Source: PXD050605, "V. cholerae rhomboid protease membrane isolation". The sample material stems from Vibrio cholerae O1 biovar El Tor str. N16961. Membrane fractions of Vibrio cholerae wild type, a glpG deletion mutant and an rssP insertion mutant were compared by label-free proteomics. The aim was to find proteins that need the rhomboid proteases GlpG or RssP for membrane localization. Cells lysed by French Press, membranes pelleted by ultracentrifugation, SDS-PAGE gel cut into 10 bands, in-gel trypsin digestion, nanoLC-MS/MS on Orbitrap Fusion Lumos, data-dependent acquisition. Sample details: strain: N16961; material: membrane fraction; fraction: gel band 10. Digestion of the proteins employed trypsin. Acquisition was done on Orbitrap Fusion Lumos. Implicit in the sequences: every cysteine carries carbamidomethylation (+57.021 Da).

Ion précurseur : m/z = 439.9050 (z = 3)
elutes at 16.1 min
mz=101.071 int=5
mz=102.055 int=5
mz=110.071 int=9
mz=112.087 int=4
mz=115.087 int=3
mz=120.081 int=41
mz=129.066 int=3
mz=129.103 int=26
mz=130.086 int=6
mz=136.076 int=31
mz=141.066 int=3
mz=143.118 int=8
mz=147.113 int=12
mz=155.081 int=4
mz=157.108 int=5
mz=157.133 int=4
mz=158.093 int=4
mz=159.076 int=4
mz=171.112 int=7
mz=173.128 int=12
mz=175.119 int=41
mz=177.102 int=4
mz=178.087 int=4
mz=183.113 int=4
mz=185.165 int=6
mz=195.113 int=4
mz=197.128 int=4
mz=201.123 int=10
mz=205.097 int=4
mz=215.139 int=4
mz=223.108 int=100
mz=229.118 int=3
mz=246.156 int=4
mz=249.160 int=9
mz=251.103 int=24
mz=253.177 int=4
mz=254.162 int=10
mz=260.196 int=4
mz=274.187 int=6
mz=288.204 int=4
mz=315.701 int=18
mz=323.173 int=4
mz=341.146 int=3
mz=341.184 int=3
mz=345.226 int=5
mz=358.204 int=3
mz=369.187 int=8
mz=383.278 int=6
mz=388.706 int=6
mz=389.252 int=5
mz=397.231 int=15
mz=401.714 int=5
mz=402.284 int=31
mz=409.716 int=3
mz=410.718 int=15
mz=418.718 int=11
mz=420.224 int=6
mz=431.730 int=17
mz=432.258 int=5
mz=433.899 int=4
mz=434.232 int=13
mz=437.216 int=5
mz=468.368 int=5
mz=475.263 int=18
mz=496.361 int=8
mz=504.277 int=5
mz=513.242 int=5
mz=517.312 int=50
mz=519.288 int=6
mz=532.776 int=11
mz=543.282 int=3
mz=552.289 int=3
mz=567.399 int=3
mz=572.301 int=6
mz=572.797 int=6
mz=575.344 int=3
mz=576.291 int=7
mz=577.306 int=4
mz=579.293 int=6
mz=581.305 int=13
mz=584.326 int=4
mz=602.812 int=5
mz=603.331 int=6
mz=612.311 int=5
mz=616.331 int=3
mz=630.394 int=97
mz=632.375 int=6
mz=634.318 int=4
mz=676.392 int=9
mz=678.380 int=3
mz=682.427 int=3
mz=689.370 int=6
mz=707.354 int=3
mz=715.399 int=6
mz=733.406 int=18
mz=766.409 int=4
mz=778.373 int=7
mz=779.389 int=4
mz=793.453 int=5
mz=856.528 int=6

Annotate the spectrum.
mz,ion
112.087,immonium R-NH3
120.081,immonium F
157.108,y1-H2O
158.093,y1-NH3
175.119,y1
205.097,b4-NH3²⁺
254.162,b2
369.187,b3
433.899,precursor-H2O³⁺
434.232,precursor-NH3³⁺
437.216,y3
475.263,y8²⁺
513.242,b5
532.776,y9²⁺
572.301,b10²⁺
572.797,y10-NH3²⁺
576.291,y4-NH3
581.305,y10²⁺
612.311,b6
689.370,y5-NH3

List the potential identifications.
RPDGSVIRFDR (0.99)

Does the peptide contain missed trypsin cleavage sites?
1 (after R8).

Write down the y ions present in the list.
y1, y3, y8, y9 and y10.

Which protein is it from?
Large ribosomal subunit protein uL14 (rplN, Q9KNZ4), residues 71 to 81.